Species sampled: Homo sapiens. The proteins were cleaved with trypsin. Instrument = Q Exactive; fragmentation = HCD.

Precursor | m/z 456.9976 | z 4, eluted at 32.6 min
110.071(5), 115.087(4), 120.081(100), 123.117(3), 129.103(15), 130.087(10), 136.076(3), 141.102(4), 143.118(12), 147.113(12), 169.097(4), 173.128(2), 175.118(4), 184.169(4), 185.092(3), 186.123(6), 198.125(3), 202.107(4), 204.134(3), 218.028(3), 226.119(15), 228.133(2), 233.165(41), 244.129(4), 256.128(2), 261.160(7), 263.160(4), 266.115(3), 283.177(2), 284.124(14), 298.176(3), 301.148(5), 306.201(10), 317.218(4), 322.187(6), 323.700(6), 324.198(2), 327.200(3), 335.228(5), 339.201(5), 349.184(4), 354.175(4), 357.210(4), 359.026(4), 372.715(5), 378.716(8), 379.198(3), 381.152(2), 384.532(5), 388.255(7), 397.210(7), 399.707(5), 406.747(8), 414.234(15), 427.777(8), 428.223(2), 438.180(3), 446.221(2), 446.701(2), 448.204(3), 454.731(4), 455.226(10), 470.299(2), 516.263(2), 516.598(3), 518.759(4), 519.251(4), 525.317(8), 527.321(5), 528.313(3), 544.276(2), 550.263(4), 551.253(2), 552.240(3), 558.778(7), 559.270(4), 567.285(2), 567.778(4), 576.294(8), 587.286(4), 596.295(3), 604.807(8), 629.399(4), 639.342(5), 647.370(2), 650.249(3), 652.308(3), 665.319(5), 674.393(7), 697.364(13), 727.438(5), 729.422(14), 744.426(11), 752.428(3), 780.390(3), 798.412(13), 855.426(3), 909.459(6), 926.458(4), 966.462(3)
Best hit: FLDK(+57.02)LPQQTGDHAGIK, 40%; alternatively FLD(+57.02)KLPQQTGDHAGIK, 30%; alternatively (+57.02)-FLDKLPQQTGDHAGIK, 5%
The site of the modification is ambiguous.
Labelled peaks, taking the likeliest candidate:
imm. H	110.071
imm. F	120.081
y1-18	129.103
y1-17	130.087
y1	147.113
internal PQ-28	198.125
internal PQ	226.119
a2	233.165
b2	261.160
y5^2+	263.160
internal DK(+57.02)	301.148
y3	317.218
internal LPQ	339.201
y7^2+	349.184
internal PQQ	354.175
internal GDHA	381.152
y11^3+	384.532
y4	388.255
y8^2+	399.707
internal LDK(+57.02)	414.234
y9-18^2+	454.731
y9-17^2+	455.226
y10-18^2+	518.759
y10-17^2+	519.251
y5	525.317
internal LDK(+57.02)L	527.321
b4-17	544.276
y11-18^2+	567.285
y11-17^2+	567.778
y11^2+	576.294
b5	674.393
y7	697.364
y8-18	780.390
y8	798.412
y9	926.458